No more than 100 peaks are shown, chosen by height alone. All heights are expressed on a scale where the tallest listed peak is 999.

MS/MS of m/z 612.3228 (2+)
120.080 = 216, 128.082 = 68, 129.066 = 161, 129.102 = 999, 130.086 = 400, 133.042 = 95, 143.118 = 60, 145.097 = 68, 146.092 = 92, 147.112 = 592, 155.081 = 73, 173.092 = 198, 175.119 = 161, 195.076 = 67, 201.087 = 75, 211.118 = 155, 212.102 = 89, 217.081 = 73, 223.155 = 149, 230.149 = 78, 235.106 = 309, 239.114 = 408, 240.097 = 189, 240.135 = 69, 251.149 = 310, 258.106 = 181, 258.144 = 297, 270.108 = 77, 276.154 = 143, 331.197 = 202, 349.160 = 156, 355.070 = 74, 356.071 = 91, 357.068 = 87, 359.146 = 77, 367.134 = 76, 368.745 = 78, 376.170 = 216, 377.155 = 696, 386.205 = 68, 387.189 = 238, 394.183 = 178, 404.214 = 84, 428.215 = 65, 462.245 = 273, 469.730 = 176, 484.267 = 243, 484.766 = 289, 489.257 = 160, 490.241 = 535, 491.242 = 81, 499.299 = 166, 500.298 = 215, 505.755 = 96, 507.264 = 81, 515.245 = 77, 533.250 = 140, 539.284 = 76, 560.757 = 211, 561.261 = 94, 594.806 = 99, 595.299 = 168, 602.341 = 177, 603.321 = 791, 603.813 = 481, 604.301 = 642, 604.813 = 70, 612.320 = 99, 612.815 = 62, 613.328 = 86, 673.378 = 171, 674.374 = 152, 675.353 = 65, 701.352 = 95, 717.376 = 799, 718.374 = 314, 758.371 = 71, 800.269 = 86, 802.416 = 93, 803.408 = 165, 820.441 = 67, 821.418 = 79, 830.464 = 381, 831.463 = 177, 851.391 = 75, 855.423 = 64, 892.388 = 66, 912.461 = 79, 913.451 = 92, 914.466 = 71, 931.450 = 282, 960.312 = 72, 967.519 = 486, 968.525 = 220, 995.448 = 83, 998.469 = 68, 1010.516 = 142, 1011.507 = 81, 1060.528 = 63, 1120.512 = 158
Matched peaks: 147.112 -> y1 | 276.154 -> y2 | 404.214 -> y3 | 533.250 -> y4 | 604.301 -> y5 | 717.376 -> y6 | 830.464 -> y7 | 967.519 -> y8 | 484.267 -> y8^2 | 394.183 -> b3 | 507.264 -> b4 | 820.441 -> b7 | 129.102 -> y1-18 | 130.086 -> y1-17 | 258.144 -> y2-18 | 386.205 -> y3-18 | 387.189 -> y3-17 | 515.245 -> y4-18 | 539.284 -> y9-18^2 | 239.114 -> b2-18 | 240.097 -> b2-17 | 376.170 -> b3-18 | 377.155 -> b3-17 | 489.257 -> b4-18 | 490.241 -> b4-17 | 602.341 -> b5-18 | 673.378 -> b6-18 | 802.416 -> b7-18 | 803.408 -> b7-17 | 931.450 -> b8-17 | 603.321 -> precursor-18^2 | 603.813 -> precursor-17^2 | 612.320 -> precursor^2 | 173.092 -> int AE-28 | 201.087 -> int AE | 223.155 -> int HL-28 | 251.149 -> int HL | 258.106 -> int EQ | 484.766 -> y8^2 iso1 | 491.242 -> b4-17 iso1 | 718.374 -> y6 iso1 | 831.463 -> y7 iso1 | 968.525 -> y8 iso1
Proposed peptide: QQHLLAEQEK 0.99
Modifications: none | Monoisotopic mass: 1222.6306 Da | Precursor mass error: +0.4 ppm | Source protein: Mastermind-like protein 1 (MAML1, Q92585) | Protein positions: 650-659 | Stretches of unproven order: none

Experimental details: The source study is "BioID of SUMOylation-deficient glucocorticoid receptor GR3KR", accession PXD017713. Sample origin: Homo sapiens. Protease: trypsin. Fragmentation was carried out by HCD, with LTQ Orbitrap Elite as the instrument.